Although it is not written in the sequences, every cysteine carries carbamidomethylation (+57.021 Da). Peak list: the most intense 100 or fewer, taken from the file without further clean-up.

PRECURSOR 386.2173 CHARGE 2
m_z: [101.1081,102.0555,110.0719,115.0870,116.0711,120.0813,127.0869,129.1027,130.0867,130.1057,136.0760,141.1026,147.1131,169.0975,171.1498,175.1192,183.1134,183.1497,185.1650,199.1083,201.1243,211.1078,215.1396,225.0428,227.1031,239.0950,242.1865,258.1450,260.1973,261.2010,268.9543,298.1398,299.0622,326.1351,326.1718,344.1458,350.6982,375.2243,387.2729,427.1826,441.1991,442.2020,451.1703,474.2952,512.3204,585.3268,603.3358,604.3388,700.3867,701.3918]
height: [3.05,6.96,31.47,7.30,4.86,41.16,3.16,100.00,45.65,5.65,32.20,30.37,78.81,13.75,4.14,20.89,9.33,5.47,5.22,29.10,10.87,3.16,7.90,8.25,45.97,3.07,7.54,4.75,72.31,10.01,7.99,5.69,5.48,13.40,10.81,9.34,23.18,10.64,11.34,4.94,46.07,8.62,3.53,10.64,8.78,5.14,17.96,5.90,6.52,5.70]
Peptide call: APEVDLK
Chance of being right: 50%
Also possible: APEVDIK [50%]
I/L variants: identical fragment masses.
Peak labels, assuming the first:
- 101.1081: imm(K)
- 102.0555: imm(E)
- 129.1027: y1-H2O
- 130.0867: y1-NH3
- 130.1057: y1-H2O 13C
- 141.1026: a2
- 147.1131: y1
- 169.0975: b2
- 242.1865: y2-H2O
- 260.1973: y2
- 261.2010: y2 13C
- 298.1398: b3
- 326.1351: EVD-H2O internal
- 326.1718: PEV internal
- 344.1458: EVD internal
- 350.6982: y6 2+
- 375.2243: y3
- 441.1991: PEVD internal
- 442.2020: PEVD internal 13C
- 474.2952: y4
- 585.3268: y5-H2O
- 603.3358: y5
- 604.3388: y5 13C
- 700.3867: y6
- 701.3918: y6 13C

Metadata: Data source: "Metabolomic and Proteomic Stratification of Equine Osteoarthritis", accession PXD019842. Source species: Equus caballus. The sample: material: synovial fluid; extract: ProteoMiner depleted. Protein digestion was performed with trypsin. The experiment used Q Exactive as its mass spectrometer.